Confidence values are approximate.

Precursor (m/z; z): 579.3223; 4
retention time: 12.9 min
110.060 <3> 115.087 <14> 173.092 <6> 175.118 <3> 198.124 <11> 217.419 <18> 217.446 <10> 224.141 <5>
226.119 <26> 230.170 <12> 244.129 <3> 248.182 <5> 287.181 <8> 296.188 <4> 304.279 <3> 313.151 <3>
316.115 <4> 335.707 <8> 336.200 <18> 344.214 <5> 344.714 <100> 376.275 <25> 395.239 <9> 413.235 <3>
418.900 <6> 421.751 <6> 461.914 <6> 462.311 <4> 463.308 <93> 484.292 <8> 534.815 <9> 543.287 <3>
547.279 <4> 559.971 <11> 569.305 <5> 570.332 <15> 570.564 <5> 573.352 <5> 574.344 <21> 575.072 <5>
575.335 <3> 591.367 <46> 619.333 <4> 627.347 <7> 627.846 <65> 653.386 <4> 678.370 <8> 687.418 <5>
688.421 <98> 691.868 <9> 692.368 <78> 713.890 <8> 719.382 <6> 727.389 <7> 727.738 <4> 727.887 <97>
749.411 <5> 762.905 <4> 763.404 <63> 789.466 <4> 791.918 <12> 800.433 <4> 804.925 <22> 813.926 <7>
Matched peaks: 376.275 -> y1; 463.308 -> y2; 591.367 -> y3; 296.188 -> y3^2+; 688.421 -> y4; 344.714 -> y4^2+; 789.466 -> y5; 395.239 -> y5^2+; 484.292 -> b4^2+; 534.815 -> b5^2+; 570.332 -> b6^2+; 627.846 -> b7^2+; 418.900 -> b7^3+; 692.368 -> b8^2+; 461.914 -> b8^3+; 727.887 -> b9^2+; 763.404 -> b10^2+; 813.926 -> b11^2+; 573.352 -> y3-18; 574.344 -> y3-17; 287.181 -> y3-18^2+; 335.707 -> y4-18^2+; 336.200 -> y4-17^2+; 421.751 -> y6-18^2+; 619.333 -> b7-17^2+; 804.925 -> b11-18^2+; 173.092 -> TA internal; 198.124 -> PQ-28 internal; 226.119 -> PQ internal; 244.129 -> AAT internal; 313.151 -> PQS internal; 316.115 -> ADE internal; 230.170 -> intact tag
Sequences that fit:
  [TMT6plex]-K[TMT6plex]HNETADEAATPQSK[TMT6plex] - 99%
Modifications: a TMT 6/10/11-plex tag on the N-terminus, a TMT 6/10/11-plex tag on K1 and a TMT 6/10/11-plex tag on K15
Elemental formula: C90[13C]12H167N24[15N]3O33
Calculated monoisotopic mass: 2313.2533 Da
Mass error: +2.9 ppm
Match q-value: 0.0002
Protein's organism: Rattus norvegicus
Observed mass: 2313.260 Da
Order not shown by the fragments: K1-E4

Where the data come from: The specimen is from Rattus norvegicus. Sample details: material: adenohypophysis; multiplexed conditions: negative control and GnRH (gonadorelin) treated. The digest was prepared with trypsin. Instrument: Q Exactive HF, HCD.